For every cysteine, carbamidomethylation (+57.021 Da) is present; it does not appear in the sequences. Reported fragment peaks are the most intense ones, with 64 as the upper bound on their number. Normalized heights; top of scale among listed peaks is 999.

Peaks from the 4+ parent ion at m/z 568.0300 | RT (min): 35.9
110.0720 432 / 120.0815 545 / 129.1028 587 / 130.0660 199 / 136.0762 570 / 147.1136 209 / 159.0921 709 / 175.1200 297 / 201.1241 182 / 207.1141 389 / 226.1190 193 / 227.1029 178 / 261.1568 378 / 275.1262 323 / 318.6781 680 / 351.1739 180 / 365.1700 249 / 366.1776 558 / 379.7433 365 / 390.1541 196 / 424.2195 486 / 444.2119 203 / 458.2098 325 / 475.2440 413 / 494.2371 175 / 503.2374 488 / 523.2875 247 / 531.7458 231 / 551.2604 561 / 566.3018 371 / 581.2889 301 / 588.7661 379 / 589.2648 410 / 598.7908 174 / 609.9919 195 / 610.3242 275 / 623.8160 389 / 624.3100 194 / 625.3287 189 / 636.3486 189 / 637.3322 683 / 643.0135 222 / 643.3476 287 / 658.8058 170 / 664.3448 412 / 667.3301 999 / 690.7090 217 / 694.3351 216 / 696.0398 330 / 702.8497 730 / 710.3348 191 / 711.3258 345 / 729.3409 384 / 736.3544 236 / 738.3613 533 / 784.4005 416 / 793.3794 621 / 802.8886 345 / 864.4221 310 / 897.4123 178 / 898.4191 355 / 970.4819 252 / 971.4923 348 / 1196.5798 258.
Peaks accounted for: 110.0720: Imm-H | 120.0815: Imm-F | 129.1028: y1-H2O | 136.0762: Imm-Y | 147.1136: y1 | 159.0921: Imm-W | 261.1568: y2 | 366.1776: internal LDH | 390.1541: internal DHH | 424.2195: y3 | 503.2374: internal LDHH | 523.2875: y4 | 598.7908: y9++ | 637.3322: y5 | 658.8058: y10-NH3++ | 667.3301: y10++ | 784.4005: y6 | 970.4819: y7 | 1196.5798: y9
Top candidate: LQ(deam)AEKLDHHPEWFNVYNK [probable]; else LQAEKLDHHPEWFNVYNK isolated at M+1 [outside chance]
Either deamidation, or the instrument picked a heavier isotope.
Mass error: -2.4 ppm
Source protein: Pterin-4-alpha-carbinolamine dehydratase (PCBD1, P61457)
Location: 55-72
Species: Homo sapiens
Precursor neutral mass: 2268.091 Da
Residues the ladder does not order: L1-H8, P10-E11

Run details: Sample origin: Homo sapiens. These are HCD spectra.